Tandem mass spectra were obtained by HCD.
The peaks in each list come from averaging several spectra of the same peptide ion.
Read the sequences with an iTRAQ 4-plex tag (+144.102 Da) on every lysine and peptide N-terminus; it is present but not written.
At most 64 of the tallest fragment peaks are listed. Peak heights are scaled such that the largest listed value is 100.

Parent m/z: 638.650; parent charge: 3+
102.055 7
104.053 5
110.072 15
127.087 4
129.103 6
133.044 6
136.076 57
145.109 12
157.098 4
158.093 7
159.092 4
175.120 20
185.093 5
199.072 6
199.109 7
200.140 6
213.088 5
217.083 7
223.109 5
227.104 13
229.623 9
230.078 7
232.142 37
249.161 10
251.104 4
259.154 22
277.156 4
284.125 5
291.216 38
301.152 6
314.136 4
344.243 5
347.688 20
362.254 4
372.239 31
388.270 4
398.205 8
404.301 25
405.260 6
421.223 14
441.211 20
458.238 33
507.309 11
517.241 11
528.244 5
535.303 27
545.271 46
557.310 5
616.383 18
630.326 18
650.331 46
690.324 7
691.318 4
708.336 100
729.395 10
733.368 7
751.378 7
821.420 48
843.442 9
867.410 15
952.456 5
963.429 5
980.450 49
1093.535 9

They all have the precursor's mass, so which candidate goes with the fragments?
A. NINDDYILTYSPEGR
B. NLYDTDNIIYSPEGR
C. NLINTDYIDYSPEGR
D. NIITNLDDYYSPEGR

NLYDTDNIIYSPEGR, option B. Matched fragment ions of the b and y series: 8 for A, 15 for B, 8 for C and 8 for D.

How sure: confident, 99%
Ion assignments: y1+ (175.12); y2+ (232.14); y4+ (458.24); y4++ (229.62); y5+ (545.27); y6+ (708.34); y7+ (821.42); y12++ (690.32); b1+ (259.15); b2+ (372.24); b3+ (535.30); b4+ (650.33); b5+ (751.38); b7+ (980.45); b8+ (1093.54); y1-NH3+ (158.09); y4-NH3+ (441.21); y5-NH3+ (528.24); b5-H2O+ (733.37); b7-NH3+ (963.43); a2+ (344.24); a3+ (507.31); a7+ (952.46); SP-CO internal (157.10); SP internal (185.09); DT-H2O internal (199.07); PE-CO internal (199.11); DT internal (217.08); YS-CO internal (223.11); PE internal (227.10); DN internal (230.08); LY-CO internal (249.16); YS internal (251.10); LY internal (277.16); PEG internal (284.13); SPE internal (314.14); E immonium (102.06); Y immonium (136.08); cleaved tag (145.11)